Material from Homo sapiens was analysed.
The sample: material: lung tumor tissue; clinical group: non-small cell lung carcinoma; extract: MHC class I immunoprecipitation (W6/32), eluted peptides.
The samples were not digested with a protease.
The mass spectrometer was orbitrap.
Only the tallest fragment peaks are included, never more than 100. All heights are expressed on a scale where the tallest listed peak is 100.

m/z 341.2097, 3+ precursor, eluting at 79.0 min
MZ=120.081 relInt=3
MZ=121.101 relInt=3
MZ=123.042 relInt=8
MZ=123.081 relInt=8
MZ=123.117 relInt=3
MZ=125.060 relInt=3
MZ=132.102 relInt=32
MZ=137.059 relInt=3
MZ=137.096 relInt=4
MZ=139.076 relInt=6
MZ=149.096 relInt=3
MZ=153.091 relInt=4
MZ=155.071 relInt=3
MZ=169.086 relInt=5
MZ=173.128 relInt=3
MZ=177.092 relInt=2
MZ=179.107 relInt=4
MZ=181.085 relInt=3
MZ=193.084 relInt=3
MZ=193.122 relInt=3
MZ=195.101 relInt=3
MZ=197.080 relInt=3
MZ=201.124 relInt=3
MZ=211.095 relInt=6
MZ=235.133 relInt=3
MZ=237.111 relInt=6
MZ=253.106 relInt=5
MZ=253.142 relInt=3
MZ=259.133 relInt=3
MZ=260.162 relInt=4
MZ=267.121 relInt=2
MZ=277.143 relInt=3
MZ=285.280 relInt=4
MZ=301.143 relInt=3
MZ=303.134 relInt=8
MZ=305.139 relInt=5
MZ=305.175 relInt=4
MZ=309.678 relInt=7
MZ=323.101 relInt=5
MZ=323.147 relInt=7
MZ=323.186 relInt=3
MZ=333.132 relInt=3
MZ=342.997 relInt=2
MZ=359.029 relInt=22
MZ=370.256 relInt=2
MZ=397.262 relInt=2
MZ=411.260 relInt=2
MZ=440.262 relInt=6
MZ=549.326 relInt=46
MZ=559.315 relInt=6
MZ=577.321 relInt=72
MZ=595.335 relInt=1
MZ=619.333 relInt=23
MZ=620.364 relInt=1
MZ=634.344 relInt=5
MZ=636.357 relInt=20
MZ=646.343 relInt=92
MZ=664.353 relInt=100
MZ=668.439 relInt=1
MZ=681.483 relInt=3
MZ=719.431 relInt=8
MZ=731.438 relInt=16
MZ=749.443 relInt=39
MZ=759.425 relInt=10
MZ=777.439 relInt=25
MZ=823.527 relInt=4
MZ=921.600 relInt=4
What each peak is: b6 at 664.35, b6-H2O at 646.34, b5 at 577.32, a5 at 549.33, a7 at 749.44, y1 at 132.10, b7 at 777.44, a6 at 636.36, b7-H2O at 759.43, b5-H2O at 559.32, b4 at 440.26, b3-H2O at 323.19, SL-CO internal at 173.13, SL internal at 201.12
Top hit: SPRVHSLIL
Match confidence: firm
Modifications: none
Chemical formula: C46H80N14O12
Calculated monoisotopic mass: 1020.6080 Da
Mass error: -0.7 ppm
Bonds covered: 5 of 8
Order taken from the database: S1-V4